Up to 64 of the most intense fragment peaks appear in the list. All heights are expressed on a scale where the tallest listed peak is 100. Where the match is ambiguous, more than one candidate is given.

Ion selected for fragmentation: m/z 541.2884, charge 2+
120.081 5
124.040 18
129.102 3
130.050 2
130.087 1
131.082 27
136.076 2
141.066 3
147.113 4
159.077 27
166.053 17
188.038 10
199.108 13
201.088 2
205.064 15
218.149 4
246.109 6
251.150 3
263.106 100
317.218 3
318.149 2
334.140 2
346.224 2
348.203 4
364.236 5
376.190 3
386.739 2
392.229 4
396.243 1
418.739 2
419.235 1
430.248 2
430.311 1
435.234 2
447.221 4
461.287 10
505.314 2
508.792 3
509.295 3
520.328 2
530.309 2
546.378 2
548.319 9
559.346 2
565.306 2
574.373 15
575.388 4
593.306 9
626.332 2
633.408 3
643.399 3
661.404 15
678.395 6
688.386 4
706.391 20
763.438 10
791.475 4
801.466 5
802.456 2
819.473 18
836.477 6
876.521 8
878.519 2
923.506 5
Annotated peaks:
166.053: y1
263.106: y2
376.190: y3
626.332: y5
836.477: y7
418.739: y7²⁺
923.506: y8
159.077: b2
246.109: b3
593.306: b6
706.391: b7
819.473: b8
199.108: y2-CH4SO
386.739: y7-CH4SO²⁺
141.066: b2-H2O
801.466: b8-H2O
131.082: a2
565.306: a6
678.395: a7
791.475: a8
251.150: internal IH
348.203: internal PIH
364.236: internal IHL
435.234: internal SPIH
461.287: internal PIHL
574.373: internal PIHLL
Proposed sequence: SASPIHLLPM[Oxidation]
Conf.: high
Modified residues: oxidation on M10 | Formula: C48H80N12O14S | Calculated monoisotopic mass: 1080.5638 Da | Error: -1.4 ppm | Backbone bonds with an ion: 7 of 9 | Organism: Aspergillus oryzae | Peptide ends: one end was not made by the enzyme | Residues whose order the peaks leave open: S1-A2, P4-I5

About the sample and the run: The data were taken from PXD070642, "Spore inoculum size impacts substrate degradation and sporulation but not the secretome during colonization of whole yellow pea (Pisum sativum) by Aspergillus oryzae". The study's record names Lathyrus oleraceus and Aspergillus oryzae RIB40. Conditions of this sample: material: aqueous extract of colonized pea; time: 7 days; medium: whole yellow pea (solid-state fermentation). Protease used: trypsin. Source instrument: Orbitrap Exploris 480.